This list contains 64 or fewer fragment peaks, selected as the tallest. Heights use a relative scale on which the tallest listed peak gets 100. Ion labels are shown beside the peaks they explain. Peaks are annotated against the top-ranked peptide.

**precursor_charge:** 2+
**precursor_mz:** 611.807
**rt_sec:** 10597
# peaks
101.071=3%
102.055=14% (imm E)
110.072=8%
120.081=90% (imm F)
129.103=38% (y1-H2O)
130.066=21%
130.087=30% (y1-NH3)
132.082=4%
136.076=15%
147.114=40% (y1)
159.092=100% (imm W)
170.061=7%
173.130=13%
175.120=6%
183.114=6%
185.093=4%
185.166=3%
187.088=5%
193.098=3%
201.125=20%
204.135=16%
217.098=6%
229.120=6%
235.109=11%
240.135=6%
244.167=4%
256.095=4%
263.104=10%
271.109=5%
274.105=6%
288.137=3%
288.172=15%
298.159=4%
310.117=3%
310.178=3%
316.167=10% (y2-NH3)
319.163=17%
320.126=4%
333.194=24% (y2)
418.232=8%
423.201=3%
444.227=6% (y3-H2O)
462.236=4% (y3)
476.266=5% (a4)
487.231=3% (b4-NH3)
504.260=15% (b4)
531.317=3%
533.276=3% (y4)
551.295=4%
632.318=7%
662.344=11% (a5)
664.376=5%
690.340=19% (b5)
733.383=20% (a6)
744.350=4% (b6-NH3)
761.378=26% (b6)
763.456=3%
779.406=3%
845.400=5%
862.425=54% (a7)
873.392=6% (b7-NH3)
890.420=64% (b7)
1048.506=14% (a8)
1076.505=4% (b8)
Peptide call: REAFWAEWK
Chance of being right: 0.99
Elemental formula: C59H79N15O14 | Calculated mass: 1221.5931 Da | Share of listed intensity explained: 68% | Backbone bonds with an ion: 5 of 8 | Measured neutral mass: 1221.599 Da

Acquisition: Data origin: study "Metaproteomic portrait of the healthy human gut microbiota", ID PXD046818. Digested with trypsin. The fragmentation method was HCD, and the measurements were made on orbitrap.